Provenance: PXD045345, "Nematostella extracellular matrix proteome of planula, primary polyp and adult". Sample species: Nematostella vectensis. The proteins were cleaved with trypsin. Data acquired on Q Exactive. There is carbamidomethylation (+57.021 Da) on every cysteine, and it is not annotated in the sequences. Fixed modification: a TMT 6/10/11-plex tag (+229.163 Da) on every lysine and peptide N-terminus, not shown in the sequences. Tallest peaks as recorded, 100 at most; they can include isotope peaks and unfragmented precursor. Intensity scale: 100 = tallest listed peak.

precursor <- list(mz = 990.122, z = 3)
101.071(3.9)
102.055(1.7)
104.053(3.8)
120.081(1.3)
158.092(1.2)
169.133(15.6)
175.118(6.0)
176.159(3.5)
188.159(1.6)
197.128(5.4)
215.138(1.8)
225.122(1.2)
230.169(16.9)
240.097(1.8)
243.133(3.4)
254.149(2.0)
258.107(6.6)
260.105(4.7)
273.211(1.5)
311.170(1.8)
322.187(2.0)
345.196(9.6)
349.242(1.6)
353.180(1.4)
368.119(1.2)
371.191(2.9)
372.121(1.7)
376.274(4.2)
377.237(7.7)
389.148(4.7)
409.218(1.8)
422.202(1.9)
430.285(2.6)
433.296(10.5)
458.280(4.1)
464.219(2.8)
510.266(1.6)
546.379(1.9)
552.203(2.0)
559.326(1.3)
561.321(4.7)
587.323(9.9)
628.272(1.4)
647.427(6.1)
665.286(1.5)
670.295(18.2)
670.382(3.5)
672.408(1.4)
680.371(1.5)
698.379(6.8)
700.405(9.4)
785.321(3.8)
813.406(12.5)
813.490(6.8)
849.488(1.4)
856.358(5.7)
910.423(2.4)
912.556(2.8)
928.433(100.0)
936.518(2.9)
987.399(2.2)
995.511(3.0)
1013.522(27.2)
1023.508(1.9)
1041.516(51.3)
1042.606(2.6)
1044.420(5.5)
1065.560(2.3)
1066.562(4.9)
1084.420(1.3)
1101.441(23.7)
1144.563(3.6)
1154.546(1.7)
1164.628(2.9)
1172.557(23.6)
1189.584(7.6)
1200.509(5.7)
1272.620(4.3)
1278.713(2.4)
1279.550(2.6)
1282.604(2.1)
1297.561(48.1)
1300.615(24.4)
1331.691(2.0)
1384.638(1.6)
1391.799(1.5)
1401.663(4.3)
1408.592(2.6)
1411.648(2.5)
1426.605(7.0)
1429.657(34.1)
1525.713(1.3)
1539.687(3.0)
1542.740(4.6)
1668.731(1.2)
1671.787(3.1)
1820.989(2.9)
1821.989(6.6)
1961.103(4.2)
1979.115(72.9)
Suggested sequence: FPSHDDIMQELEPVGGMADCTSFR
Conf.: 99%
Monoisotopic mass: 2967.3404 Da
Explained intensity: 73%
Cleavages seen: 22 of 23
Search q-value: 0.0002
From protein: Mitochondrial-processing peptidase subunit alpha (NEMVEDRAFT_v1g11103, A7SBN5)
Fragment annotation: y1 175.118, y2 322.187, y3 409.218, y4 510.266, y5 670.295, y6 785.321, y7 856.358, y8 987.399, y9 1044.420, y10 1101.441, y11 1200.509, y12 1297.561, y13 1426.605, y14 1539.687, y15 1668.731, b1 377.237, b3 561.321, b4 698.379, b5 813.406, b6 928.433, b7 1041.516, b8 1172.557, b9 1300.615, b10 1429.657, b11 1542.740, b12 1671.787, y1-NH3 158.092, y10-NH3 1084.420, y12-H2O 1279.550, y13-H2O 1408.592, b4-H2O 680.371, b6-H2O 910.423, b7-H2O 1023.508, b8-H2O 1154.546, b9-H2O 1282.604, b10-H2O 1411.648, b11-NH3 1525.713, a1 349.242, a4 670.382, a7 1013.522, a8 1144.563, a9 1272.620, a10 1401.663, PV-CO internal 169.133, PV internal 197.128, EL-CO internal 215.138, EL-H2O internal 225.122, QE-H2O internal 240.097, EL internal 243.133, PVG internal 254.149, QE internal 258.107, MQ internal 260.105, PVGG internal 311.170, QEL-H2O internal 353.180, HDD internal 368.119, QEL internal 371.191, MQE internal 389.148, PSHDD internal 552.203, PSHDDI internal 665.286, imm. Q 101.071, imm. E 102.055, imm. M 104.053, imm. F 120.081, cleaved tag 230.169